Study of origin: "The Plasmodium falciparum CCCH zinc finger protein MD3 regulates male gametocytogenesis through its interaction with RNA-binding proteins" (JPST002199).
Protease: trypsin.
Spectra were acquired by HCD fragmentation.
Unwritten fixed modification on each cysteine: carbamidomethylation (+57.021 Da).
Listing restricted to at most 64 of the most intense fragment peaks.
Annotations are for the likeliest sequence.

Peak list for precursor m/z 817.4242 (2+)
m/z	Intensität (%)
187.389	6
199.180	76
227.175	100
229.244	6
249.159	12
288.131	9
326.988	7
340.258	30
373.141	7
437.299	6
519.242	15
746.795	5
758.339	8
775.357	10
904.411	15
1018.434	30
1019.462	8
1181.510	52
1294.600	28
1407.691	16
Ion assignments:
y4 519.24
y6 +QQ 775.36
y7 +E 904.41
y8 +N 1018.43
y9 +Y 1181.51
y10 +L 1294.60
y11 +I 1407.69
b2 +IL 227.18
b3 +I 340.26
y6-17 758.34
a2 199.18
Top hit: ILILYNEQQNEEK, probability 99%
Modified residues: none; Matched intensity: 85%; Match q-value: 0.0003; Order not fixed by the main ion series: N10-K13